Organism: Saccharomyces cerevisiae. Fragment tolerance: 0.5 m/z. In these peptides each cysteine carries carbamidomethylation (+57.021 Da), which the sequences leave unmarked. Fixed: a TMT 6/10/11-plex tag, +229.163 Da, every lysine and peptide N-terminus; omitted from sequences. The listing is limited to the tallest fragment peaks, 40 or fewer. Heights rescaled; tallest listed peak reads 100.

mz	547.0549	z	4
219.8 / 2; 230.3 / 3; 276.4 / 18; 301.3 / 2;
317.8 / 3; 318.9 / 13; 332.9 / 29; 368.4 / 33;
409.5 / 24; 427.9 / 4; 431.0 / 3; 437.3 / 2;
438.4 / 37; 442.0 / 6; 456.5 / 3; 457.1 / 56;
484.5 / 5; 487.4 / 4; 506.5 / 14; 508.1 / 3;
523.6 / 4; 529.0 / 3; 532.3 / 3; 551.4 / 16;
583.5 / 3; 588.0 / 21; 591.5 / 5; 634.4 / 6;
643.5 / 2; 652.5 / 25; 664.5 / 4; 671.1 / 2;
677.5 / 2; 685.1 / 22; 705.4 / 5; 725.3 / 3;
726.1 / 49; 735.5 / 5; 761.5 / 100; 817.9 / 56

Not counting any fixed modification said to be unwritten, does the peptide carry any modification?
Nope.

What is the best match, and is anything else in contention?
AHLLAFEKPECAGQR
Reliability: almost certain
Other candidates: none

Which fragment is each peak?
219.8 b2^2, 276.4 b3^2, 301.3 b1, 332.9 b4^2, 368.4 b5^2, 409.5 y7^2, 438.4 b2, 442.0 b6^2, 457.1 b8^3, 506.5 b7^2, 551.4 b3, 588.0 y8^2, 591.5 y5, 652.5 y9^2, 664.5 b4, 685.1 b8^2, 726.1 y10^2, 735.5 b5, 761.5 y11^2, 817.9 y12^2

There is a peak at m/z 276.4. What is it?
That peak, m/z 276.4, is b3^2: the first 3 residues (AHL), charge 2+.

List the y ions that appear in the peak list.
y5, y7, y8, y9, y10, y11 and y12.